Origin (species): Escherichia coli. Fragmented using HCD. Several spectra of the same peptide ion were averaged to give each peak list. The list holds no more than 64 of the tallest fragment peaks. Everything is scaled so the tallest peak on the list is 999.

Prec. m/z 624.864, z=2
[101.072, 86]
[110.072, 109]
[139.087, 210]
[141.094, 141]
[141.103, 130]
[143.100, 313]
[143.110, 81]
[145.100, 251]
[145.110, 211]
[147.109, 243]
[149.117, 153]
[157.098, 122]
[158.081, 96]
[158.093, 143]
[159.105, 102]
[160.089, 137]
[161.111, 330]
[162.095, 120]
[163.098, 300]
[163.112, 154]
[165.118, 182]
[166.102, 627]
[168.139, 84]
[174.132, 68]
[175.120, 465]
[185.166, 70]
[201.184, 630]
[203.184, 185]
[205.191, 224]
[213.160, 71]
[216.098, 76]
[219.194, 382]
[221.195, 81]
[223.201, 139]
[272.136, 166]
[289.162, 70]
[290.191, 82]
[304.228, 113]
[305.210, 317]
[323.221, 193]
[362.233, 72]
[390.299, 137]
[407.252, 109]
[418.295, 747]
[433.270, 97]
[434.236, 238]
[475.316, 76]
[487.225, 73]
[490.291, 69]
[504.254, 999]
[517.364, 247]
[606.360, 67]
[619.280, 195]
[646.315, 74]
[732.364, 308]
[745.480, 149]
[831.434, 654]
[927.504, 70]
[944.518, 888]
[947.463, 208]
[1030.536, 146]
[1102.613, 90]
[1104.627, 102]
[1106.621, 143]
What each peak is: {"175.12": "y1 +R", "289.16": "y2 +N", "504.25": "y4 +SQ", "619.28": "y5 +D", "732.36": "y6 +I", "831.43": "y7 +V", "418.30": "b1 +(itraq8)-I", "517.36": "b2 +V", "745.48": "b4 +ID", "158.09": "y1-17", "272.14": "y2-17", "487.23": "y4-17", "390.30": "a1", "101.07": "Imm-Q", "305.21": "whole tag"}
Match: (itraq8)-IVIDSQNR (99%)
Bonds covered: 6 of 7
Organism: Escherichia coli